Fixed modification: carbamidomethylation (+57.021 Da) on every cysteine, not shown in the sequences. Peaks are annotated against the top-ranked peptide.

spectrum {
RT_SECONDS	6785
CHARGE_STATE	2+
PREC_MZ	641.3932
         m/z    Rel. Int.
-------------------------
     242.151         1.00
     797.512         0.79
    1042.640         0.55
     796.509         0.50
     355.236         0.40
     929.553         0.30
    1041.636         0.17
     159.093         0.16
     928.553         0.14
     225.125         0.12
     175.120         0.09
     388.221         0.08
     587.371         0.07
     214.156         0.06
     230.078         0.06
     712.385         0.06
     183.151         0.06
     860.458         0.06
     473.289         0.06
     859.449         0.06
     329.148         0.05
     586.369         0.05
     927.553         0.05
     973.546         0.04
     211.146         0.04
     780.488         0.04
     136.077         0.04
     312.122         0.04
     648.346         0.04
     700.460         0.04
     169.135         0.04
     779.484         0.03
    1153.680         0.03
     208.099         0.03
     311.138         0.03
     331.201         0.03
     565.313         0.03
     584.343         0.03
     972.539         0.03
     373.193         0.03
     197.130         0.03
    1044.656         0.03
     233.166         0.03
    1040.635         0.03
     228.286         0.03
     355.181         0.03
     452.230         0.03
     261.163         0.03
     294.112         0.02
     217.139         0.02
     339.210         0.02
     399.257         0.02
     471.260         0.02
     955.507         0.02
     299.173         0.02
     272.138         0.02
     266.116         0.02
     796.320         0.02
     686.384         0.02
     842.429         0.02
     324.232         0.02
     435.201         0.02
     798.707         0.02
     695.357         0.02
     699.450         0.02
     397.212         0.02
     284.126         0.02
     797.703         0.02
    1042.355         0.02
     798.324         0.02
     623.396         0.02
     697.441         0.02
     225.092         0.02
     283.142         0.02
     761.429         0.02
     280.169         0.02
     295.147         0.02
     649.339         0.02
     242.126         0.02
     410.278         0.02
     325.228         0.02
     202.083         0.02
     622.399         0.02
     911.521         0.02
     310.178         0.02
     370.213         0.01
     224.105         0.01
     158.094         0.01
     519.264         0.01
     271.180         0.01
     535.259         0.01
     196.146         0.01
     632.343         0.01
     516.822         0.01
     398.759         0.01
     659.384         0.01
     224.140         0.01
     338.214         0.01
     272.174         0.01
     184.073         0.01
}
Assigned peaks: 175.120 -> y1, 473.289 -> y4, 586.369 -> y5, 699.450 -> y6, 796.509 -> y7, 398.759 -> y7^2, 927.553 -> y8, 1040.635 -> y9, 242.151 -> b2, 355.236 -> b3, 158.094 -> y1-NH3, 271.180 -> y2-NH3, 779.484 -> y7-NH3, 224.140 -> b2-H2O, 225.125 -> b2-NH3, 338.214 -> b3-NH3, 214.156 -> a2, 299.173 -> int. LGQ, 324.232 -> int. PIL, 373.193 -> int. QLM, 622.399 -> int. PILGQL
Proposed sequence: LQLMPILGQLR (confidence 0.99)
Mods: none | Calculated mass: 1280.7639 Da | Intensity explained: 38% | Backbone bonds with an ion: 7 of 10 | Source protein: Methenyltetrahydrofolate synthase domain-containing protein (A0A8R2AK25) | Position in protein: 255-265 | Protein's organism: Bombyx mori | Neutral mass: 1280.772 Da | Residues the ladder does not order: L1-Q2, G8-L10
Likely co-fragmented peptide: KPVALLMHGLLGSADDWLLM[Oxidation]GPSK (4+, m/z 642.10): 325.228 -> b3, 331.201 -> y3, 388.221 -> y4, 535.259 -> y5, 648.346 -> y6, 761.429 -> y7

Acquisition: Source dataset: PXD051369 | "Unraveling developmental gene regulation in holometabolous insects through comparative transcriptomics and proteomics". The sample material stems from Bombyx mori. Conditions of this sample: material: whole animal; time: egg, freshly laid (white); stage: egg. Proteins were proteolysed with trypsin. The mass spectrometer used was Orbitrap Exploris 480, with HCD as the fragmentation method.